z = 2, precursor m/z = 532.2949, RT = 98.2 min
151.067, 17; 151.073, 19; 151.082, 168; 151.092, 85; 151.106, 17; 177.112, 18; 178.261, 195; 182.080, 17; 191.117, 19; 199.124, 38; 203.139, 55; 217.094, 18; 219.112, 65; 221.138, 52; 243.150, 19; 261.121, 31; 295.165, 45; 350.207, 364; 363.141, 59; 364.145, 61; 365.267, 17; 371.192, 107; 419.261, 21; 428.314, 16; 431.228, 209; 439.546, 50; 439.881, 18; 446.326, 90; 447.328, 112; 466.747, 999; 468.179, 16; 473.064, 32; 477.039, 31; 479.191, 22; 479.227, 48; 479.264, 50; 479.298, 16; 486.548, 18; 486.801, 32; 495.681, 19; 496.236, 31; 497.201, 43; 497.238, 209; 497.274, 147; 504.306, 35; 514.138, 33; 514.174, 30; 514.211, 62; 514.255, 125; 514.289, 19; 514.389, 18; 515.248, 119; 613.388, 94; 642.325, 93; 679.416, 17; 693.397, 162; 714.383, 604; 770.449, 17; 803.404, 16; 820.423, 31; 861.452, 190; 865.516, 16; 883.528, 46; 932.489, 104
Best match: QEIPFVFAL
Chance of being right: 98%
Other candidates: none in contention
Theoretical neutral mass: 1062.5750 Da
Mass error: +0.2 ppm
Share of listed intensity explained: 29%
Backbone bonds with an ion: 4 of 8
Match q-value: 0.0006
Protein match: Selenocysteine insertion sequence-binding protein 2-like (SECISBP2L, Q93073)
Position in protein: 766-774
Precursor neutral mass: 1062.575 Da
Order taken from the database: Q1-I3, P4-V6
Annotated peaks:
ion	m/z
y2	203.139
y3	350.207
y6	693.397
b3	371.192
b6	714.383
b7	861.452
b8	932.489

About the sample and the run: The sample material stems from Homo sapiens. Conditions of this sample: material: brain tumor tissue; clinical group: medulloblastoma; extract: HLA class I immunoprecipitation (W6/32). No digest: the peptides were measured without adding a protease. Fragmentation by CID; spectra measured on Orbitrap Fusion Lumos.